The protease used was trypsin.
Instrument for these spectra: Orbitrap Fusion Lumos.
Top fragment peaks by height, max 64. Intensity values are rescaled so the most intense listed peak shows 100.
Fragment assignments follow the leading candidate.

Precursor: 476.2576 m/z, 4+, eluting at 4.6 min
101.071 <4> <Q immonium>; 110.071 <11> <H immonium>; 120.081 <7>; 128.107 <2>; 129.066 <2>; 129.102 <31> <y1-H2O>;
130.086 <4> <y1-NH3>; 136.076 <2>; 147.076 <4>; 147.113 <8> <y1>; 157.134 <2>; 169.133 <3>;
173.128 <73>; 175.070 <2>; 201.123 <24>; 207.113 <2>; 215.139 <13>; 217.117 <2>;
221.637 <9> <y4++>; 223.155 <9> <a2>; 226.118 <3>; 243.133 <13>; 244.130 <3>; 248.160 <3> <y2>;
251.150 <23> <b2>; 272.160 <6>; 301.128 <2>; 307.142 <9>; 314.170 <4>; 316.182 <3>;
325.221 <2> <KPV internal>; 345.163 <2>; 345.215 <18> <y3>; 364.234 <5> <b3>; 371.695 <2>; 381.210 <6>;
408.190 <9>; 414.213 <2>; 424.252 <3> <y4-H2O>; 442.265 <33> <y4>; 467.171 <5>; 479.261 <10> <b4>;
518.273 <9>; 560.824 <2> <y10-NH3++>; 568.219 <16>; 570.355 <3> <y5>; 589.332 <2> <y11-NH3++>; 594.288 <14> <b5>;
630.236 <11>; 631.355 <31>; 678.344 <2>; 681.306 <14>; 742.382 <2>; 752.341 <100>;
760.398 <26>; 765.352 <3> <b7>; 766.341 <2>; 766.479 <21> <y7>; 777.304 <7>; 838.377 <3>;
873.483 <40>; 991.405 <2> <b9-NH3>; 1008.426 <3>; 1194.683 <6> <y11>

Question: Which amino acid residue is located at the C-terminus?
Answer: K, lysine.

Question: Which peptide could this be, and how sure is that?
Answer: HLLDDNGQDKPVKPPTK, very high

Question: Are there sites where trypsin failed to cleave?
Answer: None were missed.

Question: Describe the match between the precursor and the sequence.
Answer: m/z (calc) = 476.2574; error = +0.3 ppm.

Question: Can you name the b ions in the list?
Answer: b2, b3, b4, b5 and b7.

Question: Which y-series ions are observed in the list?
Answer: y1, y2, y3, y4, y5, y7 and y11.